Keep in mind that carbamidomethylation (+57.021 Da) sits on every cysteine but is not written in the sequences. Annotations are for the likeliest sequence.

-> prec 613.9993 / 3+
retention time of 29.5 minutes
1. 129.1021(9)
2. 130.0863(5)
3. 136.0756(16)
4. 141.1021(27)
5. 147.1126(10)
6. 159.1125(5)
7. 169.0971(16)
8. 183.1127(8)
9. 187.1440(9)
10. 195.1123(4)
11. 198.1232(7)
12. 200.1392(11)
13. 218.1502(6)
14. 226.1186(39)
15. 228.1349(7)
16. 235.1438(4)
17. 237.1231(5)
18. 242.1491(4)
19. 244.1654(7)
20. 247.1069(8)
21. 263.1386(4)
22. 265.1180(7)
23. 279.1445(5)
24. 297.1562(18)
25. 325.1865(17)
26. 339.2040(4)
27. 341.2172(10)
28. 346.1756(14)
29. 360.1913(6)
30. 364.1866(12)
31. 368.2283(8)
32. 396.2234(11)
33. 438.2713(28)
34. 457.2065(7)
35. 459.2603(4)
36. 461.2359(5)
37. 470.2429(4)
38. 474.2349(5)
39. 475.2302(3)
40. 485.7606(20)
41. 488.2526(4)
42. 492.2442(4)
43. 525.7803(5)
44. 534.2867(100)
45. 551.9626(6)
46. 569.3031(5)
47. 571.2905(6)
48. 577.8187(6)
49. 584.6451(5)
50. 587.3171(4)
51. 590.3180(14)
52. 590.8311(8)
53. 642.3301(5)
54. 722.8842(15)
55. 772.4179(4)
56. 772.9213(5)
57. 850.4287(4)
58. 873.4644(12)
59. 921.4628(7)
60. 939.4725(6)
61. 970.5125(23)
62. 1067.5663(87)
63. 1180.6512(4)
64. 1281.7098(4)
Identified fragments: none
Sequence: unassigned
Observed mass: 1838.976 Da

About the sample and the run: The protease used was trypsin. Note that the data were acquired on Q Exactive with HCD fragmentation.